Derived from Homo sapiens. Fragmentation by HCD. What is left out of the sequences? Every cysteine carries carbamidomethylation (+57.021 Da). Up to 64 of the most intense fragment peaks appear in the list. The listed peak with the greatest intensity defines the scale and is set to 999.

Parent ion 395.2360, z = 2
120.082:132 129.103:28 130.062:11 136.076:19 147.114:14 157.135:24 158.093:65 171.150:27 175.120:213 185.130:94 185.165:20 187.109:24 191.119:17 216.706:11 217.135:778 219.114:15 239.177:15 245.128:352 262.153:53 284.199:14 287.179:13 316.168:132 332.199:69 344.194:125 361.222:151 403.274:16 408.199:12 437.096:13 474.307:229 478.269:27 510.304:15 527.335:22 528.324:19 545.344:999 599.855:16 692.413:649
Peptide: PFAIVSR
Assignment confidence: 0.99
Formula: C37H60N10O9
Error: +3.8 ppm
Protein: Angiomotin (AMOT, Q4VCS5)
Position in protein: 427-433
Precursor neutral mass: 788.457 Da
Residues whose order the peaks leave open: none
Labelled peaks:
120.082 132 immonium F
129.103 28 ?
130.062 11 ?
136.076 19 ?
147.114 14 ?
157.135 24 int AI-CO
158.093 65 y1-NH3
171.150 27 ?
175.120 213 y1
185.130 94 int AI
185.165 20 ?
187.109 24 int VS
191.119 17 int FA-CO
216.706 11 ?
217.135 778 a2
219.114 15 int FA
239.177 15 ?
245.128 352 b2
262.153 53 y2
284.199 14 int AIV
287.179 13 ?
316.168 132 b3
332.199 69 int FAI
344.194 125 y3-NH3
361.222 151 y3
403.274 16 ?
408.199 12 ?
437.096 13 ?
474.307 229 y4
478.269 27 ?
510.304 15 ?
527.335 22 y5-H2O
528.324 19 b5
545.344 999 y5
599.855 16 ?
692.413 649 y6